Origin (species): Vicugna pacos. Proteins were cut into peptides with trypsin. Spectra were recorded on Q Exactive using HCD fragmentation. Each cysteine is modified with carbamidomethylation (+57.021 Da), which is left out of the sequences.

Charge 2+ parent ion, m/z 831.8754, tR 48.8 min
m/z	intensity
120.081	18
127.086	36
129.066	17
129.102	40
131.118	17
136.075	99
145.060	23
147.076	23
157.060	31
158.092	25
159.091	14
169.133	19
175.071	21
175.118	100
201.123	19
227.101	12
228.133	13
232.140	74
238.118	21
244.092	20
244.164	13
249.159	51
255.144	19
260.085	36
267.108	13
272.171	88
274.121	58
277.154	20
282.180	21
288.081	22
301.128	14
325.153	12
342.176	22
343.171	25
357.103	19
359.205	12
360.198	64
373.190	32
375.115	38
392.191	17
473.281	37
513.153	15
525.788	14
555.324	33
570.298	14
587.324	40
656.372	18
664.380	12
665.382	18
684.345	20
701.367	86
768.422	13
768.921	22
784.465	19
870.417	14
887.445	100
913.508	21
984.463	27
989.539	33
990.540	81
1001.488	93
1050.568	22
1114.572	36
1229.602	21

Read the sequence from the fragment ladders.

The precursor is at m/z 831.8754, its charge is 2+, and its neutral mass is 1661.736 Da.

y ladder, starting at 19.018 for water plus a proton, read from the C-terminus:
y1 175.118: +156.100 = R
y2 232.140: +57.022 = G
y3 360.198: +128.058 = Q
y4 473.281: +113.083 = L/I
y5 587.324: +114.043 = N
y6 701.367: +114.043 = N
y7 887.445: +186.078 = W
y8 1001.488: +114.043 = N
y9 1114.572: +113.084 = L/I
y10 1229.602: +115.030 = D
Remaining mass between the last y ion and MH+: 433.14 = a stretch that the mass alone does not identify

From these steps alone: <gap 433.14>DLNWNNLQGR. I and L are not distinguished.

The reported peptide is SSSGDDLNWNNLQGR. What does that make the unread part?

433.14: SSSGD, 433.144 by calculation
The peptide's calculated mass is 1661.739 Da.

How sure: firm, 99%
Matched peaks:
175.118	y1
232.140	y2
360.198	y3
473.281	y4
587.324	y5
701.367	y6
887.445	y7
1001.488	y8
1114.572	y9
1229.602	y10
175.071	b2
158.092	y1-NH3
343.171	y3-NH3
570.298	y5-NH3
684.345	y6-NH3
870.417	y7-NH3
984.463	y8-NH3
157.060	b2-H2O
244.092	b3-H2O
147.076	a2
145.060	int SG
228.133	int LN
260.085	int SGD
288.081	int GDD
301.128	int NW
342.176	int NNL
375.115	int SGDD
159.091	Imm-W